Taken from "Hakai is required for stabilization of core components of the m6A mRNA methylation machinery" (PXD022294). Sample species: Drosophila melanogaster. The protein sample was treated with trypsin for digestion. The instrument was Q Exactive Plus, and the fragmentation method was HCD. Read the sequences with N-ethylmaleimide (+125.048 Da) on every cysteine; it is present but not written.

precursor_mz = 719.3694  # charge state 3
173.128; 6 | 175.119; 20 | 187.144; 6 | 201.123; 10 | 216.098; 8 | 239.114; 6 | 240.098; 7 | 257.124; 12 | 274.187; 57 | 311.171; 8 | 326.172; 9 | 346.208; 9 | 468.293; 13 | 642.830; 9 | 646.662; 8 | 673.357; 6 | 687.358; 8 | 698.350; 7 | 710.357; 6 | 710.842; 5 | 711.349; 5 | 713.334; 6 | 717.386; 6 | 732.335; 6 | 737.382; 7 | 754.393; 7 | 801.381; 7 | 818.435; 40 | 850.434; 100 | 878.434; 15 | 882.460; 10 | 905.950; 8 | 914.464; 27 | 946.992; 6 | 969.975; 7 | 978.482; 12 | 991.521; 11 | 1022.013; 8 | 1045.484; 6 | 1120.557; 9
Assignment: LSQQPEQFRM[+15.9949]DALQPPVR [almost certain]
Modified residues: oxidation on M10 | Formula: C93H150N28O29S | Calculated mass: 2155.0844 Da | Explained intensity: 66% | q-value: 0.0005 | Species: Drosophila melanogaster | Precursor neutral mass: 2155.086 Da | Order not fixed by the main ion series: P5-E6, F8-Q14
Matched peaks: 173.128: a2; 175.119: y1; 201.123: b2; 216.098: internal SQ; 257.124: internal QQ; 274.187: y2; 311.171: b3-H2O; 468.293: y4; 673.357: y11²⁺; 737.382: y12²⁺; 818.435: y14-CH4SO²⁺; 850.434: y14²⁺; 882.460: y15-CH4SO²⁺; 905.950: y15-NH3²⁺; 914.464: y15²⁺; 969.975: y16-NH3²⁺; 1022.013: y17²⁺